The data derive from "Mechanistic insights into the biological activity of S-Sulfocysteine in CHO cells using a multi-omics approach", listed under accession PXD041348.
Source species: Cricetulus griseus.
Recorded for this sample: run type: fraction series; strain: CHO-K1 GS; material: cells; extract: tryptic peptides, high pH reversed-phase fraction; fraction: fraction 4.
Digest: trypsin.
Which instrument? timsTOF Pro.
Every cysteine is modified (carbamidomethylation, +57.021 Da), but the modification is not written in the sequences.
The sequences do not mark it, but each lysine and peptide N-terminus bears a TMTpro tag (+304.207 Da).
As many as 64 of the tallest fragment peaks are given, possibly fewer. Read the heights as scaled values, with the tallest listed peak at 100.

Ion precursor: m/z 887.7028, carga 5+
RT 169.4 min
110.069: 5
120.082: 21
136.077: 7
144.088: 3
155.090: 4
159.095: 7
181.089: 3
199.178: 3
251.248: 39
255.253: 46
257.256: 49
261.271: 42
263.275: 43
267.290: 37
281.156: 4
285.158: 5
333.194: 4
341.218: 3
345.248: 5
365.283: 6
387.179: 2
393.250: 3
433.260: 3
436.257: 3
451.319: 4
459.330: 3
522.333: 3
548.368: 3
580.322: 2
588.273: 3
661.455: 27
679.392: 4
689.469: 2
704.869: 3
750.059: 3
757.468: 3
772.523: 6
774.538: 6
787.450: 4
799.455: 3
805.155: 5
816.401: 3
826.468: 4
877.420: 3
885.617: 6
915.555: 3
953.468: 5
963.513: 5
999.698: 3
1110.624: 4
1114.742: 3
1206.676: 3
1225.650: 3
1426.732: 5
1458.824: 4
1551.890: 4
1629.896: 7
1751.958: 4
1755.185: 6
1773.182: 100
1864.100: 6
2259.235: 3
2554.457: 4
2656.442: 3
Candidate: LSSSFGNLDPFGTGQPLPPLQIPQQTAQHSIVLPLK, 60%; else none of these, 40%
Annotated peaks:
661.46  y3
120.08  F immonium
774.54  y4
1864.10  y14
110.07  H immonium
1110.62  b8
679.39  b4
451.32  y1
826.47  b5
1225.65  b9